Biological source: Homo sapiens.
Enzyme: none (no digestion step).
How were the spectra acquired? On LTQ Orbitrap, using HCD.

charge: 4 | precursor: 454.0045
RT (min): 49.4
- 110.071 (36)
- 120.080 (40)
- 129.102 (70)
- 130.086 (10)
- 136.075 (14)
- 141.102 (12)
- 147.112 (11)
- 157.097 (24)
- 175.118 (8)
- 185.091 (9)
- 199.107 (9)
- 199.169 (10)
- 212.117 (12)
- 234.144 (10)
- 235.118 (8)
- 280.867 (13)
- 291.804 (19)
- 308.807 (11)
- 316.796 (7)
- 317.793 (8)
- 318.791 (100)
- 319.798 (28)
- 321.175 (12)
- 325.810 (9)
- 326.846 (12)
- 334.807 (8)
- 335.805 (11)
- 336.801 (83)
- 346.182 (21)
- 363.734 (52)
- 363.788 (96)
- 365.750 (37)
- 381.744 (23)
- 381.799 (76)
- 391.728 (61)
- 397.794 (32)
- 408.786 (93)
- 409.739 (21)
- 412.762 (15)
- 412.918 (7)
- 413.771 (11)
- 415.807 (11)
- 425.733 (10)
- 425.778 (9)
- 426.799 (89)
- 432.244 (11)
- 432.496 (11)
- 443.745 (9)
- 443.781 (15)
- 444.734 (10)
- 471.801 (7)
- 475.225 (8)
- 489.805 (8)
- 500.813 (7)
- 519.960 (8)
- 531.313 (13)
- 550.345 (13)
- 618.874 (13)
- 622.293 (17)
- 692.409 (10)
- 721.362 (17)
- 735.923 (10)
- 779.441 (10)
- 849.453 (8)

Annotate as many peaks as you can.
{"y1-H2O": 129.102, "imm(F)": 120.080, "imm(H)": 110.071, "a2": 157.097, "y10^2+": 550.345, "y11^2+": 618.874, "y5": 531.313, "y3": 321.175, "y1": 147.112, "y16^4+": 432.244, "y16^4+ iso1": 432.496, "y12^2+": 692.409, "y1-NH3": 130.086, "y14^2+": 779.441, "y2": 234.144, "y13^2+": 735.923, "b2": 185.091, "y14^3+": 519.960, "y9^2+": 500.813, "y11^3+": 412.918}

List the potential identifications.
SPASSFHVLRSLPLSSK [0.99]